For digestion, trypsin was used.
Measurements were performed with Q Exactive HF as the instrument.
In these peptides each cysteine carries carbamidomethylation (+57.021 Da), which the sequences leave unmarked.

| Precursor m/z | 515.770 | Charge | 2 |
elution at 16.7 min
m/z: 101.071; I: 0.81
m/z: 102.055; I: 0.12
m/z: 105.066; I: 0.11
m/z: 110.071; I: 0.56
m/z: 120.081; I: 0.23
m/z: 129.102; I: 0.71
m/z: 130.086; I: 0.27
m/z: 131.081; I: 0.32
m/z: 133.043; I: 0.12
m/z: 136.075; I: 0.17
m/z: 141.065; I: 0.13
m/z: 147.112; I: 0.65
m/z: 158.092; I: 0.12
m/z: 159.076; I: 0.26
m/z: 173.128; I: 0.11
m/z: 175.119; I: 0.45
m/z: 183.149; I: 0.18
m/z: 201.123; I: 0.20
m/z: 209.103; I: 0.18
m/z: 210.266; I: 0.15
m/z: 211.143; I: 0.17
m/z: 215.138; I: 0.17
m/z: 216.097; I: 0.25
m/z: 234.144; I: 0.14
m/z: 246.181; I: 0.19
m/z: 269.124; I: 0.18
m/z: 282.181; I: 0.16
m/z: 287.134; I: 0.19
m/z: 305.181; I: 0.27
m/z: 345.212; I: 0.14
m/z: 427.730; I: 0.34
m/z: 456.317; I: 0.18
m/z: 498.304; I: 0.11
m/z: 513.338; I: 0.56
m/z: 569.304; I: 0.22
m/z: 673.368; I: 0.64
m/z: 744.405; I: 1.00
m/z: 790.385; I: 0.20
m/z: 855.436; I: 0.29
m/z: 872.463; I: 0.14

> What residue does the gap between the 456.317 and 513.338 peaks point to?
Spacing 57.021 -> glycine (G), residue mass 57.021.

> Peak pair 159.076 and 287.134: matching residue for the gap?
Observed difference: 128.058. Matching residue: glutamine (Q). Residue mass: 128.059.

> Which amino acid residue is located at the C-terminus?
Lysine, K.

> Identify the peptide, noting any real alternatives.
ASQACGPLVK
Probability: 0.99
Other candidates: none found

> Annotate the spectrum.
101.071: imm. Q, 129.102: y1-H2O, 130.086: y1-NH3, 131.081: a2, 133.043: imm. C(cam), 141.065: b2-H2O, 147.112: y1, 159.076: b2, 183.149: internal PL-CO, 211.143: internal PL, 216.097: internal SQ, 246.181: y2, 269.124: b3-H2O, 287.134: b3, 456.317: y4, 513.338: y5, 673.368: y6, 744.405: y7, 855.436: y8-NH3, 872.463: y8

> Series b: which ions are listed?
b2 and b3.

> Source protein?
Dynein heavy chain, cytoplasmic (LOC116299720, A0A6P8I8B9, Actinia tenebrosa), residues 3379 to 3388.